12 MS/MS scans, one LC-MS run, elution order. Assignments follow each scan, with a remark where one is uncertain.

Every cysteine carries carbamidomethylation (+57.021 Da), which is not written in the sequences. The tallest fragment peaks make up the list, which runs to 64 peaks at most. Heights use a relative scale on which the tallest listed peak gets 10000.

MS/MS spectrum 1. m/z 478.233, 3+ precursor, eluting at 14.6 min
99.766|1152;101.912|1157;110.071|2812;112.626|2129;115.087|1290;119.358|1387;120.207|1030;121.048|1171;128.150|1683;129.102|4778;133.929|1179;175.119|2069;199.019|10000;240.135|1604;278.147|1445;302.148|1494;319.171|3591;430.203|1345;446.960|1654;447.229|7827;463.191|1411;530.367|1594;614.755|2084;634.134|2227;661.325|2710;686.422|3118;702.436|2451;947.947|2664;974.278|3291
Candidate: KKEEPCDVQGSR
Match confidence: highly likely, 90%
Formula: C57H97N19O22S
Annotated peaks: 129.102 [b2^2], 175.119 [y1], 302.148 [y3-NH3], 319.171 [y3], 430.203 [y4-NH3], 447.229 [y4], 661.325 [y6]

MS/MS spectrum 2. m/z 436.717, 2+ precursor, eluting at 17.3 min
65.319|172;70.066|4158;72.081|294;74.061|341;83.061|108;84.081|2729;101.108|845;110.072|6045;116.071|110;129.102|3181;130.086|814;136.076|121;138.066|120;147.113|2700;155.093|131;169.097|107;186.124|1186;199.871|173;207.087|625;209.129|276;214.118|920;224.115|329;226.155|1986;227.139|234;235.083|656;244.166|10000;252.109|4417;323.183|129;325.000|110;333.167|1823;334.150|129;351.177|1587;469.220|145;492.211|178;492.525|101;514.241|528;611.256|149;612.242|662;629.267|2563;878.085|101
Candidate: HNVYDPK
Match confidence: almost certain, 99%
Formula: C39H57N11O12
Annotated peaks: 70.066 [imm P], 72.081 [imm V], 84.081 [imm K-NH3], 101.108 [imm K], 110.072 [imm H], 129.102 [y1-H2O], 130.086 [y1-NH3], 136.076 [imm Y], 147.113 [y1], 186.124 [int NV-CO], 214.118 [int NV], 224.115 [a2], 226.155 [y2-H2O], 227.139 [y2-NH3], 235.083 [b2-NH3], 244.166 [y2], 252.109 [b2], 323.183 [a3], 333.167 [b3-H2O], 334.150 [b3-NH3], 351.177 [b3], 492.211 [int NVYD], 514.241 [b4], 611.256 [b5-H2O], 612.242 [b5-NH3], 629.267 [b5]

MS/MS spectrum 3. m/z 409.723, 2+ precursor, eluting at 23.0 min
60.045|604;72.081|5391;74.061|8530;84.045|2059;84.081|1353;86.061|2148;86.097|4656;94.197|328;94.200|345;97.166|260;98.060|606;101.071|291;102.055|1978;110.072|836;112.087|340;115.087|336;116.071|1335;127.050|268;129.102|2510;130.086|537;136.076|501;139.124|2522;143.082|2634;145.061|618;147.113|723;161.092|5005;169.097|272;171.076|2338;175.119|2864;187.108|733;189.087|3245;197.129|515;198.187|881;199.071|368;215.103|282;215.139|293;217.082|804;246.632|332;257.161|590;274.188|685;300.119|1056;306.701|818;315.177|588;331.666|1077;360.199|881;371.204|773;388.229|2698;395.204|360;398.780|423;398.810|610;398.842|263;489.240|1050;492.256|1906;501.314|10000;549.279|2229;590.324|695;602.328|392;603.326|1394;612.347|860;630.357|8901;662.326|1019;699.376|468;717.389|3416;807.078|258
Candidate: TSELNVR
Match confidence: almost certain, 99%
Formula: C33H59N11O13
Annotated peaks: 60.045 [imm S], 72.081 [imm V], 74.061 [a1], 84.045 [imm E-H2O], 86.097 [imm L/I], 102.055 [imm E], 112.087 [imm R-NH3], 161.092 [a2], 171.076 [b2-H2O], 175.119 [y1], 189.087 [b2], 199.071 [int SE-H2O], 217.082 [int SE], 257.161 [y2-NH3], 274.188 [y2], 300.119 [b3-H2O], 371.204 [y3-NH3], 388.229 [y3], 501.314 [y4], 612.347 [y5-H2O], 630.357 [y5], 699.376 [y6-H2O], 717.389 [y6]

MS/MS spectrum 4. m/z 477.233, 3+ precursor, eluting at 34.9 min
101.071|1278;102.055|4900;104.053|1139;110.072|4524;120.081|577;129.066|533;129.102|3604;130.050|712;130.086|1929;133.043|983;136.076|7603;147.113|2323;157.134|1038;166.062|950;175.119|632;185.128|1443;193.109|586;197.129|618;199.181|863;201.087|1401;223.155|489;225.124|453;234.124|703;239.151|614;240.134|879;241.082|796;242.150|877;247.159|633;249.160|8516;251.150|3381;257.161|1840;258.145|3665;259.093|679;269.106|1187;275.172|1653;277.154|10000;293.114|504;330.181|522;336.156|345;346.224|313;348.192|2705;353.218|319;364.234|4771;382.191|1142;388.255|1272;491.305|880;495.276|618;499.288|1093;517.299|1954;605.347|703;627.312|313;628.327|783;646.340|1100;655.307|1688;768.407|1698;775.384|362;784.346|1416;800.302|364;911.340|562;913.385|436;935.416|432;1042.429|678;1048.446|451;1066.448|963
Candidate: LLHMCEEEIQK
Match confidence: highly likely, 95%
Formula: C60H100N16O20S2
Annotated peaks: 101.071 [imm Q], 102.055 [imm E], 104.053 [imm M], 110.072 [imm H], 129.102 [y1-H2O], 130.086 [y1-NH3], 133.043 [imm C(cam)], 147.113 [y1], 199.181 [a2], 257.161 [y2-H2O], 258.145 [y2-NH3], 275.172 [y2], 346.224 [b3-H2O], 364.234 [b3], 382.191 [int LHM], 388.255 [y3], 495.276 [b4], 499.288 [y4-H2O], 517.299 [y4], 627.312 [a5], 628.327 [y5-H2O], 646.340 [y5], 655.307 [b5], 775.384 [y6], 784.346 [b6], 913.385 [b7], 935.416 [y7], 1042.429 [b8], 1048.446 [y8-H2O], 1066.448 [y8]

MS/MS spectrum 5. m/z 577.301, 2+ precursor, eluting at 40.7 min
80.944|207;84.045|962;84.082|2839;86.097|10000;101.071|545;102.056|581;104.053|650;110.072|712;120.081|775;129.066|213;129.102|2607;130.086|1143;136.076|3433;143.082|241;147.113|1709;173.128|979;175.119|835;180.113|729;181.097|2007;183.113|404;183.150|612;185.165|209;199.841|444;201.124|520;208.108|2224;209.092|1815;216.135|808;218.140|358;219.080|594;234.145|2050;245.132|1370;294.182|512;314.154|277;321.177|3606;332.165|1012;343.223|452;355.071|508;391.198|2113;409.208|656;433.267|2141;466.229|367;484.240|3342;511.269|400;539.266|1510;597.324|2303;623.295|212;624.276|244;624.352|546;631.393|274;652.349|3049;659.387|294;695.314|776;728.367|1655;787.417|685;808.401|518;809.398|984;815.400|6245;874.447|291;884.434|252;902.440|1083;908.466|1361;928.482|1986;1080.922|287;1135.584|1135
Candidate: QPISMIYSSK
Match confidence: almost certain, 99%
Formula: C51H84N12O16S
Annotated peaks: 84.045 [imm Q-NH3], 84.082 [imm K-NH3], 86.097 [imm L/I], 101.071 [a1], 104.053 [imm M], 129.102 [y1-H2O], 130.086 [y1-NH3], 136.076 [imm Y], 147.113 [y1], 173.128 [int IS-CO], 183.113 [int IS-H2O], 201.124 [int IS], 208.108 [b2-H2O], 209.092 [b2-NH3], 216.135 [y2-H2O], 219.080 [int SM], 234.145 [y2], 245.132 [int MI], 314.154 [int ISM-H2O], 321.177 [y3], 332.165 [int ISM], 409.208 [b4-NH3], 466.229 [y4-H2O], 484.240 [y4], 539.266 [b5-H2O], 597.324 [y5], 652.349 [b6-H2O], 728.367 [y6], 815.400 [y7], 902.440 [b8-H2O], 928.482 [y8]

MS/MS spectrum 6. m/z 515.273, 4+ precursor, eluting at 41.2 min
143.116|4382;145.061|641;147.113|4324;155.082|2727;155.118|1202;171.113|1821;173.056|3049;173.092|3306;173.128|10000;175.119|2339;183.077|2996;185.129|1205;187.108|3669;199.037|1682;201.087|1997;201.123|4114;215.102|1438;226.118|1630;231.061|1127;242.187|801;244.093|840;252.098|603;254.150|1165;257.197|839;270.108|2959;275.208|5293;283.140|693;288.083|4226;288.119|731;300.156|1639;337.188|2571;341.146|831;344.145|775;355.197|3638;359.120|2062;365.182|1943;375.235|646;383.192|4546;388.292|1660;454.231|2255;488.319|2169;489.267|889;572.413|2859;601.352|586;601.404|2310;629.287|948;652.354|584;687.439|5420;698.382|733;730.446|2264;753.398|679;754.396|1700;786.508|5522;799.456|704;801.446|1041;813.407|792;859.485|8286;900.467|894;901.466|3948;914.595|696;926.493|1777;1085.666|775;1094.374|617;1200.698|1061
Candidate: EASLAGDDVDGNKVDALIKK
Match confidence: almost certain, 99%
Formula: C87H148N24O33
Annotated peaks: 147.113 [y1], 173.092 [a2], 183.077 [b2-H2O], 201.087 [b2], 244.093 [int AGD], 257.197 [y2-H2O], 270.108 [b3-H2O], 275.208 [y2], 288.083 [int GDD], 288.119 [b3], 359.120 [int AGDD], 383.192 [b4-H2O], 388.292 [y3], 454.231 [b5-H2O], 572.413 [y5], 687.439 [y6], 786.508 [y7], 914.595 [y8], 1085.666 [y10], 1200.698 [y11]
Likely also present: AVEEILVTR/2 at m/z 515.30, with 171.113 [b2], 175.119 [y1], 300.156 [b3], 375.235 [y3], 488.319 [y4], 601.404 [y5], 730.446 [y6], 859.485 [y7]

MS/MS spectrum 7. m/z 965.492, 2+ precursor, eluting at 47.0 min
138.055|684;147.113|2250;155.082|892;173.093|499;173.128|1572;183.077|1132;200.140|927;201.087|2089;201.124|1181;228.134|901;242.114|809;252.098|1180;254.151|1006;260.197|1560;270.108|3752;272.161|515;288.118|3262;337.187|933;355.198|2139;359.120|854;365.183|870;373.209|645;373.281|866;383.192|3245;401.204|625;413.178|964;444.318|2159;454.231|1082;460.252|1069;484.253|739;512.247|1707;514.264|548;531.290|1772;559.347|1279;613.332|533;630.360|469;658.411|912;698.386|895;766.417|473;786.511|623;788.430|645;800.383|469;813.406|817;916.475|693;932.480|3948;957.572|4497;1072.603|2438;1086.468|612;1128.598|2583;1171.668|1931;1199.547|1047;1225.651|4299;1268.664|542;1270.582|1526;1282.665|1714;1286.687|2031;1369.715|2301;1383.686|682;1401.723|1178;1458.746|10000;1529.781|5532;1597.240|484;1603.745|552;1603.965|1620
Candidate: EASLAGDDVDGNKVDALIK
Match confidence: almost certain, 99%
Formula: C81H136N22O32
Annotated peaks: 147.113 [y1], 173.093 [a2], 173.128 [int SL-CO], 183.077 [b2-H2O], 201.087 [b2], 201.124 [int SL], 254.151 [int ASL-H2O], 260.197 [y2], 270.108 [b3-H2O], 272.161 [int ASL], 288.118 [b3], 359.120 [int AGDD], 373.209 [a4], 373.281 [y3], 383.192 [b4-H2O], 401.204 [b4], 444.318 [y4], 454.231 [b5-H2O], 559.347 [y5], 658.411 [y6], 786.511 [y7], 957.572 [y9], 1072.603 [y10], 1171.668 [y11], 1286.687 [y12], 1401.723 [y13], 1458.746 [y14], 1529.781 [y15]
Likely also present: NITSTNSVVVPSGGNVSGPPVGSGTVAGQQK/3 at m/z 965.83, with 228.134 [b2], 460.252 [y4], 531.290 [y5], 630.360 [y6], 788.430 [y8], 916.475 [b9], 932.480 [y10], 1128.598 [y12], 1225.651 [y13], 1369.715 [y15]

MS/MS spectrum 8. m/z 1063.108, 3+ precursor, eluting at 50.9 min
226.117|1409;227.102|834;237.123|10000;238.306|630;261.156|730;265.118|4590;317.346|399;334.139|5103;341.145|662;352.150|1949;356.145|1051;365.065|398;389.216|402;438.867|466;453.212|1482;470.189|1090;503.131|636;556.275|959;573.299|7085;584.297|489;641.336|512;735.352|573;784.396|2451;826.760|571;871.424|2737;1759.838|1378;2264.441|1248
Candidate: TYSFPEENPFKDDEEEDEDSPNPSQNK
Match confidence: highly likely, 90%
Formula: C135H191N33O57
Annotated peaks: 227.102 [int PE], 237.123 [a2], 261.156 [y2], 265.118 [b2], 334.139 [b3-H2O], 341.145 [int ENP], 352.150 [b3], 356.145 [int PEE], 389.216 [y3], 470.189 [int PEEN], 556.275 [y5-NH3], 573.299 [y5], 784.396 [y7], 871.424 [y8]

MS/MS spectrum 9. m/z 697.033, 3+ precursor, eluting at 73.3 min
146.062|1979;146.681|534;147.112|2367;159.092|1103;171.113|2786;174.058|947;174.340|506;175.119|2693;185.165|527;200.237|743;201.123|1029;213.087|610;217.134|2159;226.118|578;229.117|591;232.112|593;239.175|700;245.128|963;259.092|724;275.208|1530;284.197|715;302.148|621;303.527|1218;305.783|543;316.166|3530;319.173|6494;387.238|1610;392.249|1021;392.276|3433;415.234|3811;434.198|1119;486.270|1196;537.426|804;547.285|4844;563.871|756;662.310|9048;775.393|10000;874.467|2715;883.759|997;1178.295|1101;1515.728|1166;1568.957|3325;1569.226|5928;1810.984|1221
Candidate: AVLPFAVVGSNCVIDLDGSR
Match confidence: highly likely, 90%
Formula: C91H149N25O29S
Annotated peaks: 171.113 [b2], 175.119 [y1], 201.123 [int ID-CO], 229.117 [int ID], 245.128 [y2-NH3], 284.197 [b3], 302.148 [y3-NH3], 316.166 [int PFA], 319.173 [y3], 415.234 [int PFAV], 434.198 [y4], 547.285 [y5], 662.310 [y6], 775.393 [y7], 874.467 [y8]

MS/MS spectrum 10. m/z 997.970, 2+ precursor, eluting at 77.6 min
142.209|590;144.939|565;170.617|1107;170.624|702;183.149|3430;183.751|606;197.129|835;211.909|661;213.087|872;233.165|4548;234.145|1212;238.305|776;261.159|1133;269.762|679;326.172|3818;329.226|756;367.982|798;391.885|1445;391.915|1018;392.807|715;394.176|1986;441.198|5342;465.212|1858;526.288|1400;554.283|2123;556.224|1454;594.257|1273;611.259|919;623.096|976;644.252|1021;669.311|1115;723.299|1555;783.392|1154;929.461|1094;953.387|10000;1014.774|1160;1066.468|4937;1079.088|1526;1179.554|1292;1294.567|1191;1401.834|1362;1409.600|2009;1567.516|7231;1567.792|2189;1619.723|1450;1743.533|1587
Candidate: FLDPLDDLITEEEACSK
Match confidence: almost certain, 99%
Formula: C86H135N19O33S
Annotated peaks: 213.087 [int DP], 233.165 [a2], 234.145 [y2], 261.159 [b2], 326.172 [int LDP], 394.176 [y3], 441.198 [int DPLD], 465.212 [y4], 554.283 [int PLDDL], 594.257 [y5], 723.299 [y6], 929.461 [b8], 953.387 [y8], 1066.468 [y9], 1179.554 [y10], 1409.600 [y12]

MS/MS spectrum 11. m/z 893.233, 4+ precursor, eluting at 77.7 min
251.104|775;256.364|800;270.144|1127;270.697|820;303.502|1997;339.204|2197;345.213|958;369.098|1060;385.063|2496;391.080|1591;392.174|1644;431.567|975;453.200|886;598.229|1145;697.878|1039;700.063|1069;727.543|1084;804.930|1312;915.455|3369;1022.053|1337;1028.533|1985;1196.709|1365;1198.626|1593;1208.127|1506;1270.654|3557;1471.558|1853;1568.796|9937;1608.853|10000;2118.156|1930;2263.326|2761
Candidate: KKPDVDELSSVLTYSSIVPQILEIGVTHEASSK
Match confidence: about even, 60%
Annotated peaks: 339.204 [int PQI], 697.878 [b13-H2O^2], 804.930 [y15^2], 915.455 [y9], 1028.533 [y10], 1198.626 [b11], 1270.654 [y12], 1608.853 [y15]

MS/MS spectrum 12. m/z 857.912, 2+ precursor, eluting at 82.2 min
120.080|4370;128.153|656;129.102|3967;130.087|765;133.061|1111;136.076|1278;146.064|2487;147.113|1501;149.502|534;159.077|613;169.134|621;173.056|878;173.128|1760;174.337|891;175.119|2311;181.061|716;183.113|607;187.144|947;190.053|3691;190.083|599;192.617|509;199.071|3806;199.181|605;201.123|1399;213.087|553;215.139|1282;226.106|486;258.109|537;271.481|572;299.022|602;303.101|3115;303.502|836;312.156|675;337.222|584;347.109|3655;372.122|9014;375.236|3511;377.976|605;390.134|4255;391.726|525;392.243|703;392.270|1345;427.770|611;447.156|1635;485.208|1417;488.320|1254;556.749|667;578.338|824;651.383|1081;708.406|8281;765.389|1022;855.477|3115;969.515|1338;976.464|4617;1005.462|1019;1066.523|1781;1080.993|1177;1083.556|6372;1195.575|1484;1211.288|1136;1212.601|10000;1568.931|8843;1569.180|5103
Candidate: (ac)-MESLENNFGYLSLR
Match confidence: almost certain, 99%
Formula: C75H115N19O25S
Annotated peaks: 120.080 [imm F], 136.076 [imm Y], 146.064 [a1], 173.128 [int SL-CO], 175.119 [y1], 183.113 [int SL-H2O], 201.123 [int SL], 303.101 [b2], 372.122 [b3-H2O], 375.236 [y3], 390.134 [b3], 485.208 [b4-H2O], 488.320 [y4], 651.383 [y5], 708.406 [y6], 855.477 [y7], 969.515 [y8], 1066.523 [y9-NH3], 1083.556 [y9], 1195.575 [y10-NH3], 1212.601 [y10]

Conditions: Sample organism: Schistosoma mansoni. The sample: material: esophageal fragment; time: adult, 45 days after mouse infection. For digestion, trypsin was used.